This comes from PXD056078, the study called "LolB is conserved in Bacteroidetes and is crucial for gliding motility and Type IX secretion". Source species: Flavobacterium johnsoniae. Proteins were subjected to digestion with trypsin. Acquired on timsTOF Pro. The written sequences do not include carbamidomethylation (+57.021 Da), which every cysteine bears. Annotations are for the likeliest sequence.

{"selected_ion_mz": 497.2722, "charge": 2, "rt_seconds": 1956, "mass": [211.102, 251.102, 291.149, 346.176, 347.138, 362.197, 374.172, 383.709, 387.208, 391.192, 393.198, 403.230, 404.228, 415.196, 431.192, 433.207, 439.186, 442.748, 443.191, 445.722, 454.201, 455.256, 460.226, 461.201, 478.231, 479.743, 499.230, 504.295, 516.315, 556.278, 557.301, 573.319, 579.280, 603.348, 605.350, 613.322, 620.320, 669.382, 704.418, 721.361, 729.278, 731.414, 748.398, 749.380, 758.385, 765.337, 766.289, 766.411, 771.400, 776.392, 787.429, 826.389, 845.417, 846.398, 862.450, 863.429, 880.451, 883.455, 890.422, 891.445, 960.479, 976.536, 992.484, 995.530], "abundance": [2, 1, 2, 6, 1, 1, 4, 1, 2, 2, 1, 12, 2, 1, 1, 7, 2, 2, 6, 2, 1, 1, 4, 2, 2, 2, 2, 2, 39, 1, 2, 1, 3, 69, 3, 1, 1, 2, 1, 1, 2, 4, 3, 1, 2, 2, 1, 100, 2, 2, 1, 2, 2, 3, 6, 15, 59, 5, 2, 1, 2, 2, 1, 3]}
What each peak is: 403.230 -> y3 | 516.315 -> y4 | 603.348 -> y5 | 766.411 -> y6 | 383.709 -> y6++ | 880.451 -> y7 | 478.231 -> b4 | 748.398 -> y6-H2O | 749.380 -> y6-NH3 | 862.450 -> y7-H2O | 863.429 -> y7-NH3 | 374.172 -> b3-NH3 | 461.201 -> b4-NH3 | 251.102 -> internal YS
Suggested sequence: LNYSLLDR (confident, 99%)
Chemical formula: C44H72N12O14
Monoisotopic mass: 992.5291 Da
Backbone bonds with an ion: 5 of 7
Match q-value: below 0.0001